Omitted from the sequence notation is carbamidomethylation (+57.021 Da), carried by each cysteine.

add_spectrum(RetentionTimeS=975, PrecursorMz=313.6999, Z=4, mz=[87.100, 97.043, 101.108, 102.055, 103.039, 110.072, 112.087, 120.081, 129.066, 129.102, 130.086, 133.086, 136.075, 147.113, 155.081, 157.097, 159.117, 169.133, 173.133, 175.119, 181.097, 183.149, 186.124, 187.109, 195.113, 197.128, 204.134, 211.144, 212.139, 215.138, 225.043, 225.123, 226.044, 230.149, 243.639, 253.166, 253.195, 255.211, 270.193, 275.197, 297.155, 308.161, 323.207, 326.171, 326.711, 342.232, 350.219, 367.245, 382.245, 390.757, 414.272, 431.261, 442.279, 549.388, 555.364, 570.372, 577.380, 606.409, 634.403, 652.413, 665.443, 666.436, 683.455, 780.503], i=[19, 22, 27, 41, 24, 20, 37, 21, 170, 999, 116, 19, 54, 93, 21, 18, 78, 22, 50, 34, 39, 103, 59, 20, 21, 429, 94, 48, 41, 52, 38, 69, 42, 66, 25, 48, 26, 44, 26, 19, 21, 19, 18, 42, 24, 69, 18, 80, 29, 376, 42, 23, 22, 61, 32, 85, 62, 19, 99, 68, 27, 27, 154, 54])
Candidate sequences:
- EITKPLRPLGK (confident, 99%)
Modifications: none | Molecular formula: C57H102N16O15 | Theoretical neutral mass: 1250.7711 Da | Intensity explained: 60% | Organism: Homo sapiens | Stretches of unproven order: E1-I2, T3-K4, P8-L9
Fragment ions: 129.10 (y1-H2O); 390.76 (y7++); 683.46 (y6); 130.09 (y1-NH3); 634.40 (internal PLRPLG); 204.13 (y2); 147.11 (y1); 570.37 (y5); 367.25 (internal PLR); 225.12 (b2-H2O); 342.23 (y6++); 577.38 (internal PLRPL); 186.12 (y2-H2O); 780.50 (y7); 215.14 (a2); 253.17 (y9++++); 326.17 (b3-H2O); 414.27 (y4); 102.06 (a1); 112.09 (R-NH3 immonium); 382.25 (y7-NH3++); 101.11 (K immonium); 666.44 (y6-NH3); 187.11 (y2-NH3); 350.22 (b9+++)

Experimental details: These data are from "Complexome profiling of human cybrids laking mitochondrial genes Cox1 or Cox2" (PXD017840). Sampled organism(s): Homo sapiens. Conditions of this sample: run type: fraction series; strain: 143B osteosarcoma-derived cybrid; genotype: lacking mitochondrial MT-CO1 (Cox1); extract: blue-native gel slice, in-gel tryptic digest; fraction: 32. Protein digestion was performed with trypsin. The measurements used Q Exactive as the mass spectrometer and HCD for fragmentation.